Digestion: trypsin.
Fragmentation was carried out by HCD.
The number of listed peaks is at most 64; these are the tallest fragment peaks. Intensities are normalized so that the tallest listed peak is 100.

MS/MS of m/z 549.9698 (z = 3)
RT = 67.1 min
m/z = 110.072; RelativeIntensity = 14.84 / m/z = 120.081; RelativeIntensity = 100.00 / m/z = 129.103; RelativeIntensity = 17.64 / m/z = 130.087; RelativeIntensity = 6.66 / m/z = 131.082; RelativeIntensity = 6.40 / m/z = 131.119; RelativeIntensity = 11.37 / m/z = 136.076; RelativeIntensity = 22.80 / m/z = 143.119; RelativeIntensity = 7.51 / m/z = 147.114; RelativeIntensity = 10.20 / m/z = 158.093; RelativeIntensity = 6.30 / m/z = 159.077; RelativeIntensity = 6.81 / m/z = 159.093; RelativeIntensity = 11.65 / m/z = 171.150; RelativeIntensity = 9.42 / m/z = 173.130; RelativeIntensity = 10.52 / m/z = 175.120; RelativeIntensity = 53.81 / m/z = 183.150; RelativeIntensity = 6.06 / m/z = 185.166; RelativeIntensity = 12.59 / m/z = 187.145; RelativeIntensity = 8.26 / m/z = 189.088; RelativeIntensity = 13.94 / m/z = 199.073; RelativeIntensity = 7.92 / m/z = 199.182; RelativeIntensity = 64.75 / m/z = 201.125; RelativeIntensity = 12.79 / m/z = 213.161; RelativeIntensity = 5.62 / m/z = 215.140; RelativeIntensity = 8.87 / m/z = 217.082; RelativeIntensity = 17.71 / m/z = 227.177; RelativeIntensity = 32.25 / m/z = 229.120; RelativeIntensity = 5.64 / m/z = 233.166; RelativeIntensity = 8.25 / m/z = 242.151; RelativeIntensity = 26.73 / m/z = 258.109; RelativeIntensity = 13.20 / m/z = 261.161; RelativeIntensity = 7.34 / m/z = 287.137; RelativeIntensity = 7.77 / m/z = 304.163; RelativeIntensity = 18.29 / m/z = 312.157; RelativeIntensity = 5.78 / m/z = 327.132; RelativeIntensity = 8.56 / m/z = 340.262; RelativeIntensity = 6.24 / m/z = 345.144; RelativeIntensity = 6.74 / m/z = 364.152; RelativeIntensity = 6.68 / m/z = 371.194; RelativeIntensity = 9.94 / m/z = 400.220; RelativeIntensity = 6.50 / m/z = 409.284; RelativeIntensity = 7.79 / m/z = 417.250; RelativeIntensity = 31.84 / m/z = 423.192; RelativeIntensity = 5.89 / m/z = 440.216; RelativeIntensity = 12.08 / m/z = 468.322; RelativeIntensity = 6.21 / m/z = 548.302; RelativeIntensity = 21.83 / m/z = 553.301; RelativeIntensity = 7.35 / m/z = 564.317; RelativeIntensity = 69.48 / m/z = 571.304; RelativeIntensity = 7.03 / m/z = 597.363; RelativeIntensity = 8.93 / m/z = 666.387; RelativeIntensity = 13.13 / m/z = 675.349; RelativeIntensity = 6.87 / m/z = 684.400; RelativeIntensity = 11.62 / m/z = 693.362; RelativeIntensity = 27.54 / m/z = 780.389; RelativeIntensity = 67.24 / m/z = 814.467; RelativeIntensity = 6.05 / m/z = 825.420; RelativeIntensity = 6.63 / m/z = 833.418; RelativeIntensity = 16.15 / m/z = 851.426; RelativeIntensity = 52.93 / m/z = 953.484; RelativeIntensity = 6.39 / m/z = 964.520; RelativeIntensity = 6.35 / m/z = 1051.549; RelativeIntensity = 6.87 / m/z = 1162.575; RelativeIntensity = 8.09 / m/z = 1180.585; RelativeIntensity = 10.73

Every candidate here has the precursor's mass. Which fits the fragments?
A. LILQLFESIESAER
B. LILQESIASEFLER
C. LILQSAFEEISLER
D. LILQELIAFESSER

B = LILQESIASEFLER. Matched b and y ions per candidate: 6 for A, 15 for B, 7 for C and 8 for D.

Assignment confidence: 0.99
Explained peaks: 120.08 -> imm F, 131.08 -> internal AS-CO, 158.09 -> y1-NH3+, 159.08 -> internal AS, 173.13 -> internal SI-CO, 175.12 -> y1+, 189.09 -> internal ES-CO, 199.07 -> internal ES-H2O, 199.18 -> a2+, 201.13 -> internal SI, 217.08 -> internal ES, 227.18 -> b2+, 233.17 -> internal FL-CO, 242.15 -> internal LQ, 258.11 -> internal QE, 261.16 -> internal FL, 287.14 -> y2-NH3+, 304.16 -> y2+, 327.13 -> internal QES-H2O, 340.26 -> b3+, 345.14 -> internal QES, 364.15 -> internal SEF, 371.19 -> internal LQE, 400.22 -> y3-NH3+, 417.25 -> y3+, 468.32 -> b4+, 564.32 -> y4+, 597.36 -> b5+, 666.39 -> b6-H2O+, 675.35 -> y5-H2O+, 684.40 -> b6+, 693.36 -> y5+, 780.39 -> y6+, 833.42 -> y7-H2O+, 851.43 -> y7+, 964.52 -> y8+, 1051.55 -> y9+, 1162.58 -> y10-H2O+, 1180.59 -> y10+